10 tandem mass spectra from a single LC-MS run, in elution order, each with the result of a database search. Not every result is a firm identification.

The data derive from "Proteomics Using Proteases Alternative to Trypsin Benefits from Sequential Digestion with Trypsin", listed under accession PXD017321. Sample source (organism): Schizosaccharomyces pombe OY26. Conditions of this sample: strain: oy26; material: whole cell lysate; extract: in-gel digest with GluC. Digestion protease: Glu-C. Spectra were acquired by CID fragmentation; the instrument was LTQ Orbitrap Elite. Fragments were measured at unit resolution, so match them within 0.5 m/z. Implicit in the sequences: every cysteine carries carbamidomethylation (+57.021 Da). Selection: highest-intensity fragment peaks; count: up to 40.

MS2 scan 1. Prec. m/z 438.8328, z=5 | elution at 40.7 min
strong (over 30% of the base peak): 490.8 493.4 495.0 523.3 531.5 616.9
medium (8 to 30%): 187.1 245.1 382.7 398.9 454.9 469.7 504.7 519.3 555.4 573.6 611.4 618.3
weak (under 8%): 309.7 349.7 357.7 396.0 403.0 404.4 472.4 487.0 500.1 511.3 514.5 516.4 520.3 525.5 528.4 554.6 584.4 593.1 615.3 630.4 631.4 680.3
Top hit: TLKANADDSEGKQTLVSKRE
ID confidence: confident
Not ruled out: -
Error: -0.5 ppm; Measured neutral mass: 2189.128 Da
Ion assignments: 519.3 y(4), 618.3 y(5), 573.6 y(10)++, 382.7 y(10)+++, 454.9 y(12)+++, 493.4 y(13)+++, 531.5 y(14)+++, 555.4 y(15)+++, 616.9 y(17)+++, 528.4 b(5), 523.3 b(10)++, 511.3 b(5)-NH3, 187.1 a(2), 520.3 y(4) 13C

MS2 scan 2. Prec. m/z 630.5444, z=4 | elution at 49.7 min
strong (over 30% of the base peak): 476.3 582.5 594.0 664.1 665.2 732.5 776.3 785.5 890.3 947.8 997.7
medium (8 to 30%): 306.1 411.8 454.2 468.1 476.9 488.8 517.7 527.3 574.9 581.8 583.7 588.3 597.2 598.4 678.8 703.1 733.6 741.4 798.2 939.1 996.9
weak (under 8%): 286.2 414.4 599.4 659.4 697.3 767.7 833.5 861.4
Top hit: KGDIIVDGGNSHYPDTTRRCEE
ID confidence: fairly confident
Not ruled out: -
Error: -0.9 ppm; Measured neutral mass: 2518.148 Da
Ion assignments: 582.5 y(9)++, 732.5 y(11)++, 488.8 y(11)+++, 861.4 y(14)++, 890.3 y(15)++, 594.0 y(15)+++, 947.8 y(16)++, 996.9 y(17)++, 414.4 b(4), 527.3 b(5), 741.4 b(7), 597.2 b(12)++, 678.8 b(13)++, 588.3 b(12)-H2O++, 598.4 a(6), 517.7 y(12)+++ or b(15)-H2O+++

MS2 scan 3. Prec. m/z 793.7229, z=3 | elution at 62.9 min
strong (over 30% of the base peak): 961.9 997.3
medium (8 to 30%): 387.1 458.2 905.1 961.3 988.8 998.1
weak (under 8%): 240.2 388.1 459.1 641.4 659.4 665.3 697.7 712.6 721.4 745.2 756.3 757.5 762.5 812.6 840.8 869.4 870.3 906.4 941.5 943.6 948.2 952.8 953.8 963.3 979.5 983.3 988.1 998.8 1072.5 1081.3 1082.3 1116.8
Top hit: EHQGGSNTLQQTKDVGGAIAPAAE
ID confidence: fairly confident
Not ruled out: -
Error: +0.3 ppm; Measured neutral mass: 2378.147 Da
Ion assignments: 387.1 y(4), 458.2 y(5), 812.6 b(15)++, 905.1 b(18)++, 961.9 b(19)++, 997.3 b(20)++, 665.3 b(20)+++, 1081.3 b(22)++, 988.1 b(20)-H2O++, 388.1 y(4) 13C, 459.1 y(5) 13C

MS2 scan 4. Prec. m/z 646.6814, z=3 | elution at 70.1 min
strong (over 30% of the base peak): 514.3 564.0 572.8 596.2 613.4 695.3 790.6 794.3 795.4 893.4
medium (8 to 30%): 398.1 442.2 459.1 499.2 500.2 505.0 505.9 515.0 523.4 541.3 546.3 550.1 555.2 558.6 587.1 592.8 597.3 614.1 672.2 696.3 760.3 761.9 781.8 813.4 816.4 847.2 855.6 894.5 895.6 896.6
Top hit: SGTLGTKGNTQVVVPHLTE
ID confidence: confident
Not ruled out: -
Error: +0.3 ppm; Measured neutral mass: 1937.022 Da
Ion assignments: 499.2 y(4), 596.2 y(5), 695.3 y(6), 794.3 y(7), 893.4 y(8), 761.9 y(14)++, 790.6 y(15)++, 847.2 y(16)++, 816.4 b(9), 459.1 b(10)++, 523.4 b(11)++, 572.8 b(12)++, 672.2 b(14)++, 514.3 b(11)-H2O++, 613.4 b(13)-H2O++, 564.0 b(17)+++ or b(12)-H2O++, 597.3 y(5) 13C, 696.3 y(6) 13C, 795.4 y(7) 13C, 894.5 y(8) 13C

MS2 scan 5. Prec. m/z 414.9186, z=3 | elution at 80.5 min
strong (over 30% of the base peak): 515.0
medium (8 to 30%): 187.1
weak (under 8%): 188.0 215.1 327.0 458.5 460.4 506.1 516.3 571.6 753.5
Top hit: TIIDRIAALKE
ID confidence: fairly confident
Not ruled out: -
Error: -0.3 ppm; Measured neutral mass: 1241.734 Da
Ion assignments: 460.4 y(4), 458.5 y(8)++, 515.0 y(9)++, 215.1 b(2), 187.1 a(2)

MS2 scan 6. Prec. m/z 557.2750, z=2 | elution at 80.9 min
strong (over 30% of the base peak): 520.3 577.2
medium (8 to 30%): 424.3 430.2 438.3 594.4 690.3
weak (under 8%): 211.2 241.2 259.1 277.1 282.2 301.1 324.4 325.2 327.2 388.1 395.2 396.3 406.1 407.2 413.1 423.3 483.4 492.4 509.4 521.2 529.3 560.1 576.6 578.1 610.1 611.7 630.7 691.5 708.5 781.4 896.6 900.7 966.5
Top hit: VNPLLGNEEE
ID confidence: confident
Not ruled out: -
Error: +0.4 ppm; Measured neutral mass: 1112.535 Da
Ion assignments: 277.1 y(2), 406.1 y(3), 520.3 y(4), 577.2 y(5), 690.3 y(6), 424.3 b(4), 594.4 b(6), 708.5 b(7), 966.5 b(9), 259.1 y(2)-H2O, 388.1 y(3)-H2O, 560.1 y(5)-NH3, 396.3 a(4), 509.4 a(5), 521.2 y(4) 13C, 578.1 y(5) 13C

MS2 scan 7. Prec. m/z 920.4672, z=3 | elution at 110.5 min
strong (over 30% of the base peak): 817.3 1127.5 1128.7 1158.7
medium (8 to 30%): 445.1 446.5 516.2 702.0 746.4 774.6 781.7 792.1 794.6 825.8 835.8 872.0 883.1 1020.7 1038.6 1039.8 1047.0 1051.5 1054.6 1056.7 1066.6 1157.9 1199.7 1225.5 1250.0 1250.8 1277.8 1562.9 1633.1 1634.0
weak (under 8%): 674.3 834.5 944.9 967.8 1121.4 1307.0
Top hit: LLLNIGSGAGAAPVAGGAAAPAAADGEAPAEE
ID confidence: tentative
Not ruled out: -
Measured neutral mass: 2758.380 Da
Ion assignments: 445.1 y(4), 516.2 y(5), 817.3 y(8), 1127.5 y(12), 1038.6 b(12), 746.4 b(18)++, 781.7 b(19)++, 1157.9 b(28)++, 1307.0 b(31)++, 1020.7 b(25)-H2O++, 1277.8 a(15), 1128.7 y(12) 13C

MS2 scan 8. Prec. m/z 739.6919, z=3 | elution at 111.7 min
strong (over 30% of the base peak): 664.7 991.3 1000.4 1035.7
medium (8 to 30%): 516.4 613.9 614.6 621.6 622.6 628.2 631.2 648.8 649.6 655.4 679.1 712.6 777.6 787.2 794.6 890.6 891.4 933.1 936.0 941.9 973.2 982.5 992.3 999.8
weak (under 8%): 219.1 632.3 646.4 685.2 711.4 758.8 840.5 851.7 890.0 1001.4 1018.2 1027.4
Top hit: [+42.0106]-SSNDSIMLTPLKEQDPTVAE
ID confidence: fairly confident
Not ruled out: -
Error: +0.9 ppm; Measured neutral mass: 2216.054 Da
Ion assignments: 219.1 y(2), 516.4 y(5), 631.2 y(6), 613.9 y(11)++, 664.7 y(12)++, 646.4 b(6), 890.6 b(8), 851.7 b(15)++, 1000.4 b(18)++, 1035.7 b(19)++, 655.4 y(12)-H2O++, 628.2 b(6)-H2O, 777.6 y(14)-H2O++ or b(7), 991.3 b(18)-H2O++ or b(9), 632.3 y(6) 13C

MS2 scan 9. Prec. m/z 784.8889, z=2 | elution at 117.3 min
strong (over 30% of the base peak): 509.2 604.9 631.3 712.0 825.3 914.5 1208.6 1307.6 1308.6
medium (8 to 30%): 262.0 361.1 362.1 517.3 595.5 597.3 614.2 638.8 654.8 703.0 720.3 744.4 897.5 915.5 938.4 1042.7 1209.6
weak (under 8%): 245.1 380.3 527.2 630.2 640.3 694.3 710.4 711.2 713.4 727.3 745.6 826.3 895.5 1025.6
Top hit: [+42.0106]-SYSFQGLLNRVNE
ID confidence: confident
Not ruled out: -
Error: +0.1 ppm; Measured neutral mass: 1567.763 Da
Ion assignments: 262.0 y(2), 361.1 y(3), 517.3 y(4), 631.3 y(5), 744.4 y(6), 914.5 y(8), 1042.7 y(9), 595.5 y(10)++, 638.8 y(11)++, 720.3 y(12)++, 380.3 b(3), 527.2 b(4), 825.3 b(7), 938.4 b(8), 1208.6 b(10), 604.9 b(10)++, 1307.6 b(11), 654.8 b(11)++, 245.1 y(2)-NH3, 614.2 y(5)-NH3, 727.3 y(6)-NH3, 897.5 y(8)-NH3, 1025.6 y(9)-NH3, 362.1 b(3)-H2O, 509.2 b(4)-H2O, 694.3 b(6)-H2O, 745.6 y(6) 13C, 826.3 b(7) 13C, 915.5 y(8) 13C, 1209.6 b(10) 13C, 1308.6 b(11) 13C

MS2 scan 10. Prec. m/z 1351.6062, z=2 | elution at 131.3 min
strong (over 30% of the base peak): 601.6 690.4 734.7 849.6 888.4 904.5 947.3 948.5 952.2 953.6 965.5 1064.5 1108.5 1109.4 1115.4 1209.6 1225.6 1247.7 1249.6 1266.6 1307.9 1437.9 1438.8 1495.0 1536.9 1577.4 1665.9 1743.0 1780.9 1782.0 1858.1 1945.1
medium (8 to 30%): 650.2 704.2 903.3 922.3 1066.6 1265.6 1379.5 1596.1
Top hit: DSVIETNYDEVIDTFDDMNLKPE
ID confidence: fairly confident
Not ruled out: -
Error: +1.0 ppm; Measured neutral mass: 2701.198 Da
Ion assignments: 1108.5 y(9), 1209.6 y(10), 1437.9 y(12), 1536.9 y(13), 1665.9 y(14), 1780.9 y(15), 922.3 b(8), 1265.6 b(11), 904.5 b(8)-H2O, 1247.7 b(11)-H2O, 1109.4 y(9) 13C